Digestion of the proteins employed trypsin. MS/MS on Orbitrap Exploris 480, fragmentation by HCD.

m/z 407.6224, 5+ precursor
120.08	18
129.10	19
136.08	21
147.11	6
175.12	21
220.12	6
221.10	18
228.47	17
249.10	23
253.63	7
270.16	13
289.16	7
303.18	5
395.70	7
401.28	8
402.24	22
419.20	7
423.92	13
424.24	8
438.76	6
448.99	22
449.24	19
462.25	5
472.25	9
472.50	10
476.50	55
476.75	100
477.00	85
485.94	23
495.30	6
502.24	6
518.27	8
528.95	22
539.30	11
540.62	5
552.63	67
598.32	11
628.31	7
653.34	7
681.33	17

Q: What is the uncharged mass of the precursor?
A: With 1.00728 as the proton mass, (m/z − 1.00728) × 5 = 2033.076 Da.

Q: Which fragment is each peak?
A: 175.12 -> y1+, 401.28 -> y3+, 423.92 -> y10+++, 462.25 -> y11+++, 485.94 -> y12+++, 528.95 -> y13+++, 552.63 -> y14+++, 598.32 -> y15+++

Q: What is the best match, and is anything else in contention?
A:
- LQHAEADREQLRADLLR, 99%

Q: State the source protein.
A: Ski oncogene (SKI, P12755), residues 674 to 690.

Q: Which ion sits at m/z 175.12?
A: Peak m/z 175.12 -> y1+: the last residue (R), charge 1+.

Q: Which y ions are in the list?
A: y1, y3, y10, y11, y12, y13, y14 and y15.

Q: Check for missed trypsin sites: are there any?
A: The sequence shows 2: after R8 and R12.